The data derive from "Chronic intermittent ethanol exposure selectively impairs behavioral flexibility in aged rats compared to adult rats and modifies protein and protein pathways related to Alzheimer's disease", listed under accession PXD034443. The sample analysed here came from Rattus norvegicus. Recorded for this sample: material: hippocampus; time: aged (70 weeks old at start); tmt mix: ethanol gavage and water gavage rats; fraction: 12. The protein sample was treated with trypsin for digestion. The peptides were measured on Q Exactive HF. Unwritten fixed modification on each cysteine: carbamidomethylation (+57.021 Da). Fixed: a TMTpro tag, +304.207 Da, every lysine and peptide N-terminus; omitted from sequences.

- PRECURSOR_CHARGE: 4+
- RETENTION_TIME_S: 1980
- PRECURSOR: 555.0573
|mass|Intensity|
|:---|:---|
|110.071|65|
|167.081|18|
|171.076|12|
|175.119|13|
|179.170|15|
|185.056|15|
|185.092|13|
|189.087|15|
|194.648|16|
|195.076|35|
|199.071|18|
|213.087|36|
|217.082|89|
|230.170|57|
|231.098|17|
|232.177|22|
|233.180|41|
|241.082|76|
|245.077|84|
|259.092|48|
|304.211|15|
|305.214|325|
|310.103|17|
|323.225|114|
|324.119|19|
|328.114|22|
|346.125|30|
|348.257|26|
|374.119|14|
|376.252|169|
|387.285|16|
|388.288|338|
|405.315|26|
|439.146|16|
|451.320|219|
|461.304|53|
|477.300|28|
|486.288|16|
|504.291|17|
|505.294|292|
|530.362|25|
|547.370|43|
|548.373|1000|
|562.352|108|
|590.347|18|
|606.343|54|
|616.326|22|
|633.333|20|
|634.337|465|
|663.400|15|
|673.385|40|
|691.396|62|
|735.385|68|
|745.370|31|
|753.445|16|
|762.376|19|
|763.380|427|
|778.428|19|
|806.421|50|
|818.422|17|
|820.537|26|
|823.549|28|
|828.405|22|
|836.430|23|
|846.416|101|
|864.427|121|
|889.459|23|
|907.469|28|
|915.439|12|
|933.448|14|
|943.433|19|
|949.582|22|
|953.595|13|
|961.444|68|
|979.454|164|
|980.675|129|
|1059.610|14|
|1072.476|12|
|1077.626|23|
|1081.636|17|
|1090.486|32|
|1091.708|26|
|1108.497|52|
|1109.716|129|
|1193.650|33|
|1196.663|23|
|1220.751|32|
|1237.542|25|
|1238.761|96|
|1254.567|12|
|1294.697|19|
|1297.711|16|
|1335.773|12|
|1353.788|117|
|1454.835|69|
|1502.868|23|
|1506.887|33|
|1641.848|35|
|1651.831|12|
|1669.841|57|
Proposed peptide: AEEETDEEKPK - 99%
Modified residues: only the fixed ones
Formula: C77[13C]21H160N16[15N]6O34
Precursor mass error: +0.3 ppm
Cleavages seen: 10 of 10
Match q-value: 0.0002
Organism: Rattus norvegicus
Observed mass: 2216.200 Da
Order not shown by the fragments: none
Peaks accounted for:
- y1, 451.320
- y2, 548.373
- y3, 980.675
- y4, 1109.716
- y5, 1238.761
- y6, 1353.788
- y7, 1454.835
- b1, 376.252
- b2, 505.294
- b3, 634.337
- b4, 763.380
- b5, 864.427
- b6, 979.454
- b7, 1108.497
- b8, 1237.542
- b9, 1669.841
- y2-H2O, 530.362
- y4-H2O, 1091.708
- y5-H2O, 1220.751
- y6-H2O, 1335.773
- b3-H2O, 616.326
- b4-H2O, 745.370
- b5-H2O, 846.416
- b6-H2O, 961.444
- b7-H2O, 1090.486
- b9-H2O, 1651.831
- a1, 348.257
- a2, 477.300
- a3, 606.343
- a4, 735.385
- a5, 836.430
- a9, 1641.848
- internal TD-CO, 189.087
- internal TD-H2O, 199.071
- internal ET-H2O, 213.087
- internal TD, 217.082
- internal ET, 231.098
- internal EE-H2O, 241.082
- internal DE, 245.077
- internal EE, 259.092
- internal ETD-H2O, 328.114
- internal ETD, 346.125
- internal DEE, 374.119
- internal EK, 562.352
- internal EEK-H2O, 673.385
- internal EEK, 691.396
- internal DEEK, 806.421
- intact tag, 305.214